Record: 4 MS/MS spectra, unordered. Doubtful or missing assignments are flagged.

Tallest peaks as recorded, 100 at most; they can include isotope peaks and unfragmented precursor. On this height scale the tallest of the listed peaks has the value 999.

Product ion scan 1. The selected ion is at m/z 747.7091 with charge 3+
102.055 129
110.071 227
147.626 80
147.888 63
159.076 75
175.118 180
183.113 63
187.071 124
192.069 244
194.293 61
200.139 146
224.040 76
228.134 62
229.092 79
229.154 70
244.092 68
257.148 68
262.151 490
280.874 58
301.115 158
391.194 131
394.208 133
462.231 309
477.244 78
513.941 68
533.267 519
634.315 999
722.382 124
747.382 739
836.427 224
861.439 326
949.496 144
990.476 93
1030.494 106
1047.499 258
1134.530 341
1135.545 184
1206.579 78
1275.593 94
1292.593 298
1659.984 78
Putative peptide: LE[Methyl]HTINNLSASGENLTAAESR
P(correct): 85%
Share of listed intensity explained: 77%
From protein: Flagellin (hag, P02968)
Residues: 242-262
Order not fixed by the main ion series: L1-E2, T4-N6, S9-A10, N14-L15
Peak assignments:
634.315,y6
533.267,y5
262.151,y2
1134.530,y11
861.439,y8
462.231,y4
1292.593,y13
1047.499,y10
110.071,Imm-H
836.427,b7
175.118,y1
301.115,GEN internal
200.139,IN-CO internal
949.496,b8
394.208,b3
391.194,y3
102.055,Imm-E
187.071,GE internal
722.382,b6
1030.494,y10-NH3
1275.593,y13-NH3
990.476,y9
229.092,NN internal
477.244,b4-H2O
159.076,SA internal
229.154,a2
244.092,EN internal
257.148,b2
228.134,IN internal

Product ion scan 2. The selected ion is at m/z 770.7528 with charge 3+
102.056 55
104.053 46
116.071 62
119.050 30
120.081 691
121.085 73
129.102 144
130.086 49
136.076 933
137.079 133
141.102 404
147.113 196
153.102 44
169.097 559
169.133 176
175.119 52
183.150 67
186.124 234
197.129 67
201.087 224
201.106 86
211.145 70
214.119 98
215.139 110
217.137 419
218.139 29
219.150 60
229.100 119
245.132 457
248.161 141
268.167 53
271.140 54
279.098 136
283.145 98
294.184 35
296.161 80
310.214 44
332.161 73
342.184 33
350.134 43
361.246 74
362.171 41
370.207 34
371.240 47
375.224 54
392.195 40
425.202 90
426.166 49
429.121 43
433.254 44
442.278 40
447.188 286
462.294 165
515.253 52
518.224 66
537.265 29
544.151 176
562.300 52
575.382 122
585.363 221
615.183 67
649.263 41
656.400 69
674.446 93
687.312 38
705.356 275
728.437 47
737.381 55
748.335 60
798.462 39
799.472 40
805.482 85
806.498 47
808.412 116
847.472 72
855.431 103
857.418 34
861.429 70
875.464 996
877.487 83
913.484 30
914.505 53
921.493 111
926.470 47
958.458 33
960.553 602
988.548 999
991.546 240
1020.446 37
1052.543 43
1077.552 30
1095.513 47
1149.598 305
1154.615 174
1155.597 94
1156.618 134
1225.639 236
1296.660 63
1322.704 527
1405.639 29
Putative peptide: RYIEE[Methyl]LGLPAYDAMVLTLTK
P(correct): 85%
Share of listed intensity explained: 49%
From protein: Aspartyl/glutamyl-tRNA(Asn/Gln) amidotransferase subunit B (gatB, A0A086DQ38)
Residues: 303-322
Order not fixed by the main ion series: R1-I3, L6-G7, D12-A13
Peak assignments:
988.548,b8
875.464,b7
136.076,Imm-Y
960.553,a8
1322.704,y12
447.188,PAYD internal
705.356,b5
991.546,y9
1225.639,y11
147.113,y1
1154.615,y10
462.294,y4
129.102,y1-H2O
248.161,y2
137.079,Imm-Y M+1
575.382,y5
674.446,y6
805.482,y7
361.246,y3
332.161,PAY internal
847.472,a7
518.224,PAYDA internal
116.071,y2-NH3²⁺
102.056,Imm-E
268.167,GLP internal
562.300,b4
130.086,y1-NH3
104.053,Imm-M
433.254,b3
350.134,AYD internal
649.263,PAYDAM internal

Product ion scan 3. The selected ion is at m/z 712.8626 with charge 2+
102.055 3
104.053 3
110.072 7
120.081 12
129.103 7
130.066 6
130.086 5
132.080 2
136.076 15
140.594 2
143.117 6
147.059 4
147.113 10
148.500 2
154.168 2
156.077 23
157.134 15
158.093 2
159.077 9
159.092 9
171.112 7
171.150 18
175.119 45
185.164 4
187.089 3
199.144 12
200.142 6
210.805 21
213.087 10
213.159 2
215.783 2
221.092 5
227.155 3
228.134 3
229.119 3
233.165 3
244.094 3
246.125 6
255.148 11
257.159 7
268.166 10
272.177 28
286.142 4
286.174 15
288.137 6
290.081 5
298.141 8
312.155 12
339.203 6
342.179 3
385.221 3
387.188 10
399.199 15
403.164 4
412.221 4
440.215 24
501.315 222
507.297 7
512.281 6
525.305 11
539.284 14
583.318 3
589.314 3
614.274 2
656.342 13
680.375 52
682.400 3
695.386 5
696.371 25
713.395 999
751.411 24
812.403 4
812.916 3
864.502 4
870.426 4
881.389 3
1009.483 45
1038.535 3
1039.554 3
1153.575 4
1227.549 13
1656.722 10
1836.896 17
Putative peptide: TGIDC[+71.0371]LAPALGSVH
P(correct): 90%
From protein: Probable fructose-bisphosphate aldolase (fbaA, P13243)
Residues: 168-181
Peak assignments:
680.375,y7
751.411,y8
156.077,y1
399.199,y4
255.148,y2
387.188,b4
159.077,b2
110.072,Imm-H
512.281,y5
1153.575,y11
864.502,y9
583.318,y6
1038.535,y10
342.179,y3

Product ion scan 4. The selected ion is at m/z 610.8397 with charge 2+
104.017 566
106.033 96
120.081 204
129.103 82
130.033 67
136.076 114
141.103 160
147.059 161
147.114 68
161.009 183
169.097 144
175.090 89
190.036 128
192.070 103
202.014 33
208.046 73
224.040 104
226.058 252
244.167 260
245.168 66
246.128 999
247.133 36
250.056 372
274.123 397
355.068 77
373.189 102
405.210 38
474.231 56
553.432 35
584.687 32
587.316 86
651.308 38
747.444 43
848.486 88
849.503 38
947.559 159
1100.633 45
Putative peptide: C[+71.0371]VVTFGVSIPK
P(correct): 75%
Peak assignments:
246.128,a2
274.123,b2
244.167,y2
120.081,Imm-F
147.059,a1
947.559,y9
373.189,b3
848.486,y8
129.103,y1-H2O
147.114,y1
245.168,y2 M+1
747.444,y7
247.133,a2 M+1

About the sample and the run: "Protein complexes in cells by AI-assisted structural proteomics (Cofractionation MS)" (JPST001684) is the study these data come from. Sample species: Bacillus subtilis subsp. subtilis str. 168. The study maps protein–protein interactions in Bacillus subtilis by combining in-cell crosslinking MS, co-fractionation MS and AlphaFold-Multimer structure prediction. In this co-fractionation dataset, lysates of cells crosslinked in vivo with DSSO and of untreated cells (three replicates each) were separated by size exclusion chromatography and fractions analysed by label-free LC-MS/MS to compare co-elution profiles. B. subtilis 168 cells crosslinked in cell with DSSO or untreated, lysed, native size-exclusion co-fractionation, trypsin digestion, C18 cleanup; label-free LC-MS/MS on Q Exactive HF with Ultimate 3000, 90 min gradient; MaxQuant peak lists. For digestion, trypsin was used.